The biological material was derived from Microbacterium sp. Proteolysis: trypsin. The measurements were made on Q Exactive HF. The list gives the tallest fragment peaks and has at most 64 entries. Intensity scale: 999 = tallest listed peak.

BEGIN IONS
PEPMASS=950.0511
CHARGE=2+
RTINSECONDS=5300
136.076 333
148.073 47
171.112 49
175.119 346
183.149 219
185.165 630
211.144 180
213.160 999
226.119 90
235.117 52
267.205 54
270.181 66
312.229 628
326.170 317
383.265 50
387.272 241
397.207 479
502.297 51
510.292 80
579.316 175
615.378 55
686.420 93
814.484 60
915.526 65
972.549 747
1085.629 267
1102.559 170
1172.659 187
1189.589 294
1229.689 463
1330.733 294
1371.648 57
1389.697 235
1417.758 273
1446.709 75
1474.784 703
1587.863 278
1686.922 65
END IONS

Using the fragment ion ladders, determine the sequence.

The precursor's neutral mass is 1898.088 Da, given m/z 950.0511 and charge 2+.

y ladder as read from the C-terminus, with water plus a proton (19.018) as the base:
y1 175.119: +156.101 = R
y3 387.272: +212.153 = tentatively L/I + V, order unknown
y4 502.297: +115.025 = D
y5 615.378: +113.081 = L/I
y6 686.420: +71.042 = A
y7 814.484: +128.064 = Q
y8 915.526: +101.042 = T
y9 972.549: +57.023 = G
y11 1172.659: +200.110 = tentatively L/I + S, or T + V, order unknown
y12 1229.689: +57.030 = G
y13 1330.733: +101.044 = T
y14 1417.758: +87.025 = S
y15 1474.784: +57.026 = G
y16 1587.863: +113.079 = L/I
y17 1686.922: +99.059 = V
Subtract the last y ion from the whole peptide (MH+): 212.17 = unidentified residues

From the N-terminus, the b series, with one proton (1.007) as its origin:
b2 213.160: +212.153 = tentatively L/I + V, order unknown
b3 312.229: +99.069 = V
b ion 1085.629: +773.400 = unidentified residues

Result: {212.153}VLGSTG{200.110}GTQALD{212.153}R, incomplete where a mass is shown. Mass does not tell L from I, so L stands for either.

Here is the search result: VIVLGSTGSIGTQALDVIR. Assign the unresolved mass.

VI weighs 212.152, for the gap of 212.153.
SI weighs 200.116, for the gap of 200.110.
VI weighs 212.152, for the gap of 212.153.
The peptide's calculated mass is 1898.084 Da.

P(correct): 99%
Annotated peaks:
175.119  y1
387.272  y3
502.297  y4
615.378  y5
686.420  y6
814.484  y7
915.526  y8
972.549  y9
1172.659  y11
1229.689  y12
1330.733  y13
1417.758  y14
1474.784  y15
1587.863  y16
1686.922  y17
213.160  b2
312.229  b3
1085.629  b12
185.165  a2
171.112  int. LG
270.181  int. VLG
383.265  int. IVLG